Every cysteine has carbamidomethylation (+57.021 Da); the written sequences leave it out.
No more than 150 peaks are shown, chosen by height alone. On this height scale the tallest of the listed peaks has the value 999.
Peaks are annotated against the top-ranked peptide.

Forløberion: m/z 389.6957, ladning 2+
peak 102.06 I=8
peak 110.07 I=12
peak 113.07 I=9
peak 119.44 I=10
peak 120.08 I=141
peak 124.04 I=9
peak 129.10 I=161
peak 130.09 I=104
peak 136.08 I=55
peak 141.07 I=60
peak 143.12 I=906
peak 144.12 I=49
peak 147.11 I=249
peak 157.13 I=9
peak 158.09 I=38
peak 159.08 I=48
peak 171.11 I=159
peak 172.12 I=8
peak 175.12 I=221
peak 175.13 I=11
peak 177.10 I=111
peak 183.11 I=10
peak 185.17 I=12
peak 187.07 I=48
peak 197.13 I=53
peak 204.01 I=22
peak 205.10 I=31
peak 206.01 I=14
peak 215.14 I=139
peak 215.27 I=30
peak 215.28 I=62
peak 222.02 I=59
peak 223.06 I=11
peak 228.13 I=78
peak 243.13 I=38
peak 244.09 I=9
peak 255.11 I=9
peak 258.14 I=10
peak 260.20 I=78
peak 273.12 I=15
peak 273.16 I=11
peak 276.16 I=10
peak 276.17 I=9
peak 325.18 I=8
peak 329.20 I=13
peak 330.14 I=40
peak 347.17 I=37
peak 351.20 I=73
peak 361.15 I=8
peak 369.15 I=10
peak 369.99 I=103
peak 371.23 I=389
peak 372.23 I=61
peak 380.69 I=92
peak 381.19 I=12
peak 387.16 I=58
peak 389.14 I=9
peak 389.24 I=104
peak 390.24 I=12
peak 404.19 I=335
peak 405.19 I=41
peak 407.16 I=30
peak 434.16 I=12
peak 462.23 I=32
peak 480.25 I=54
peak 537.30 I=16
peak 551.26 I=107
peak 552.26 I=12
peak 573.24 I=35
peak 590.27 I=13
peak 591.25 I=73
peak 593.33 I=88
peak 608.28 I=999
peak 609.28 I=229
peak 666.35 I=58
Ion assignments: y1 +R = 175.12; y3 +GD = 347.17; y4 +G = 404.19; y5 +F = 551.26; y6 +G = 608.28; b2 +GI = 171.11; b3 +G = 228.13; y1-NH3 = 158.09; y2-NH3 = 273.12; y3-NH3 = 330.14; y4-NH3 = 387.16; y6-H2O = 590.27; y6-NH3 = 591.25; a2 = 143.12; prec-H2O 2+ = 380.69; GF-CO internal = 177.10; GF internal = 205.10; imm. F = 120.08; a2 M+1 = 144.12; b2 M+1 = 172.12; prec-H2O 2+ M+1 = 381.19; y4 M+1 = 405.19; y5 M+1 = 552.26; y6 M+1 = 609.28
Peptide: GIGFGGDR
Confidence: 99%
Other contenders: none found
Error: -0.1 ppm
Share of listed intensity explained: 60%
Bonds covered: 5 of 7
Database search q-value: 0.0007
From protein: Inositol monophosphatase family (NAMH_0052, B9L786)
Residues the ladder does not order: G1-I2, G6-D7

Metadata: Species sampled: Nautilia sp. PV-1. Protease used: trypsin. The instrument used was Q Exactive HF.